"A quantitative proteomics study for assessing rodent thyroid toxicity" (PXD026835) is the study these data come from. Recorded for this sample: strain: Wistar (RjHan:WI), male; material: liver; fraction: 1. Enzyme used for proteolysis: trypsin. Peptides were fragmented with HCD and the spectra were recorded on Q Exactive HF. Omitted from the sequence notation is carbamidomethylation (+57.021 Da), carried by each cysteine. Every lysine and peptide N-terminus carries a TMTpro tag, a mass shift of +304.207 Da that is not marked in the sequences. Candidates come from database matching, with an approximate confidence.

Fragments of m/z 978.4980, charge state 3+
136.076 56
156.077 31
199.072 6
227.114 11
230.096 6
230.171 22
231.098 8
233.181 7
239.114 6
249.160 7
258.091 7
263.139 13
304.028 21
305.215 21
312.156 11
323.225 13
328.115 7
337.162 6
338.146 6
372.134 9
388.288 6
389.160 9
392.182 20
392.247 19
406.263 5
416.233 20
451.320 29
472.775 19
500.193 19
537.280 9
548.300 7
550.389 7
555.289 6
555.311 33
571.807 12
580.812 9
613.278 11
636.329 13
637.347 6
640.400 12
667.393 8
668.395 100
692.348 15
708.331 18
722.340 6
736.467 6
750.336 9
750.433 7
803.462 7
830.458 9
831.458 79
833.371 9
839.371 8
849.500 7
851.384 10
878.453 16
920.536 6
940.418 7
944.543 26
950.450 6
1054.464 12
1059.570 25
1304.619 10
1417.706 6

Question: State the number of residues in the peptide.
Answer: 23 amino acid residues.

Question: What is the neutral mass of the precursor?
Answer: Neutral mass = 3 × (m/z − 1.00728) = 2932.472 Da.

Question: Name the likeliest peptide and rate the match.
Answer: SYIYLDTEAGVLPCNQIHTVQAH
Probability correct: 99%
Not ruled out: none found

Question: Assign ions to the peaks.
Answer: imm. Y at 136.076; y1 at 156.077; y2 at 227.114; int(PC-CO) at 230.096; int(TE) at 231.098; int(HT) at 239.114; int(PC) at 258.091; tag ion at 305.215; y3-H2O at 337.162; y3-NH3 at 338.146; int(PCN) at 372.134; int(YLD) at 392.182; b1 at 392.247; int(PCNQ) at 500.193; y5-H2O at 537.280; y5 at 555.289; b2 at 555.311; int(PCNQI) at 613.278; a3 at 640.400; b3 at 668.395; y6 at 692.348; int(PCNQIH) at 750.336; a4 at 803.462; b4 at 831.458; b5 at 944.543; b6 at 1059.570; y11 at 1304.619; b10 at 1417.706

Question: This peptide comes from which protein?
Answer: Alpha-1-inhibitor 3 (A1i3, P14046), residues 455 to 477; it is shared, with other genes numbering 3.

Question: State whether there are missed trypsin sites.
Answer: No, none.

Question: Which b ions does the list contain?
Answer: b1, b2, b3, b4, b5, b6 and b10.

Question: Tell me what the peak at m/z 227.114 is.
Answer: The peak at m/z 227.114 comes from y2, that is, the last 2 residues (AH), charge 1+.